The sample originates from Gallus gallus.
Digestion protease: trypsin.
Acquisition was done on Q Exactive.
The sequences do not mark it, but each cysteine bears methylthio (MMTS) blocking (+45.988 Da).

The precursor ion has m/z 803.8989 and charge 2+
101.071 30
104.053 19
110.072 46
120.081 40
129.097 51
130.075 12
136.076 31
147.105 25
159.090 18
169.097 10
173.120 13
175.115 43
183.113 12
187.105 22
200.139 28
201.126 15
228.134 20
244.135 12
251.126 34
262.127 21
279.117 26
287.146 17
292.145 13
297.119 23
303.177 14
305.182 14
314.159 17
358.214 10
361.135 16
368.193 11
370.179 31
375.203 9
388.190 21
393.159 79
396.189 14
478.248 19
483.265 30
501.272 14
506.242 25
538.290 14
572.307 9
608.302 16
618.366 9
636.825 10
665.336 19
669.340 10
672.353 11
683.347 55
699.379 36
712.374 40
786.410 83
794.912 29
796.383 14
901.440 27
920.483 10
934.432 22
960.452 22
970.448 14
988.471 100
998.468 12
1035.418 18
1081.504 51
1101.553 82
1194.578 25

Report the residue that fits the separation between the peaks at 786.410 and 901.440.
The spacing comes out at 115.030. That corresponds to aspartate (D), residue mass 115.027.

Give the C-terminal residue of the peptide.
Residue: arginine (R).

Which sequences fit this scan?
MFNIISDSPSPTAAR [firm, 99%]

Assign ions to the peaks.
* 104.053 = imm(M)
* 120.081 = imm(F)
* 279.117 = b2
* 375.203 = internal FNI
* 393.159 = b3
* 478.248 = a4
* 506.242 = b4
* 699.379 = y7
* 786.410 = y8
* 901.440 = y9
* 988.471 = y10
* 1101.553 = y11

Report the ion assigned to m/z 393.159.
For m/z 393.159, the assignment is b3: the first 3 residues (MFN), charge 1+.

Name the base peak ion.
The peak at m/z 988.471 is assigned to y10, which represents the last 10 residues (SDSPSPTAAR), charge 1+.